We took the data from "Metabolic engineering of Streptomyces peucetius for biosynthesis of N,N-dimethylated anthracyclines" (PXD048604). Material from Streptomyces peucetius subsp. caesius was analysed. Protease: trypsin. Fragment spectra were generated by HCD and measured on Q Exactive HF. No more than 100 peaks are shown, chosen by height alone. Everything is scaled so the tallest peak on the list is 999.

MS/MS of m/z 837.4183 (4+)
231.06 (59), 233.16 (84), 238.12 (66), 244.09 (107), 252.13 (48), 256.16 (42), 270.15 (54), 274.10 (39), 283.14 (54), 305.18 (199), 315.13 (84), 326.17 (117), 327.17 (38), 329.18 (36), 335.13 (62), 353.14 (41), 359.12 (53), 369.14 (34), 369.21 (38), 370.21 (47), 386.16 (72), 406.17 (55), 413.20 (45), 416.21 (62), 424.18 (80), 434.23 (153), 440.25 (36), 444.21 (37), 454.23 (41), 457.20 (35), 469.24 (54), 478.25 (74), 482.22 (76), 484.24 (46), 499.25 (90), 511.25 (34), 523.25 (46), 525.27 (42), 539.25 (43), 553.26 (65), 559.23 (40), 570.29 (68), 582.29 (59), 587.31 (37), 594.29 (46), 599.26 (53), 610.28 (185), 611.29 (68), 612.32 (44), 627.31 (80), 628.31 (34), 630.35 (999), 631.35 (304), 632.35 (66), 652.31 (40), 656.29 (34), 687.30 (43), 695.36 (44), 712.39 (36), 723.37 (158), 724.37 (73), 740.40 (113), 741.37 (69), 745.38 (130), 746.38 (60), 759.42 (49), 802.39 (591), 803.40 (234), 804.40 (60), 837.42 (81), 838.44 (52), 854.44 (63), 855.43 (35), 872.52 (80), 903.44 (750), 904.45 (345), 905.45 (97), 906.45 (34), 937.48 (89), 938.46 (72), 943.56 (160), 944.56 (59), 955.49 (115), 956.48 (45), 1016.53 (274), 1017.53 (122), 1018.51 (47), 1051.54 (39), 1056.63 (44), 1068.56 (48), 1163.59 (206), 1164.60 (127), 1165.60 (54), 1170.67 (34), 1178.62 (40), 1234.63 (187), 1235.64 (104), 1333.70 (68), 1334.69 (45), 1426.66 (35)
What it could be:
1. IAANEAGINTLDDQFNGPTAVAFITGDPVESAK (0.99)
Mods: none; Chemical formula: C146H228N38O52; Calculated mass: 3345.6365 Da; Explained intensity: 79%; Bonds covered: 20 of 32; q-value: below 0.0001
Explained peaks:
231.06: internal DD
244.09: internal NE
252.13: internal PTA-H2O
256.16: b3
270.15: internal PTA
274.10: internal TGD
305.18: y3
315.13: internal ANE
326.17: internal PVE
329.18: internal INT
359.12: internal DDQ
369.21: internal PTAV
370.21: b4
386.16: internal AANE
413.20: internal PVES
416.21: y4-H2O
434.23: y4
440.25: internal PTAVA
444.21: internal NTLD
482.22: b5-NH3
484.24: internal PVESA
499.25: b5
553.26: b6-NH3
570.29: b6
610.28: b7-NH3
611.29: b7-NH3 isotope
627.31: b7
628.31: b7 isotope
630.35: y6
631.35: y6 isotope
632.35: y6 2nd isotope
723.37: b8-NH3
724.37: b8-NH3 isotope
740.40: b8
745.38: y7
746.38: y7 isotope
802.39: y8
803.40: y8 isotope
804.40: y8 2nd isotope
837.42: precursor^4
854.44: b9
903.44: y9
904.45: y9 isotope
905.45: y9 2nd isotope
906.45: y9 3rd isotope
937.48: b10-H2O
938.46: b10-NH3
955.49: b10
1016.53: y10
1017.53: y10 isotope
1051.54: b11-NH3
1068.56: b11
1163.59: y11
1164.60: y11 isotope
1165.60: y11 2nd isotope
1234.63: y12
1235.64: y12 isotope
1333.70: y13
1426.66: b14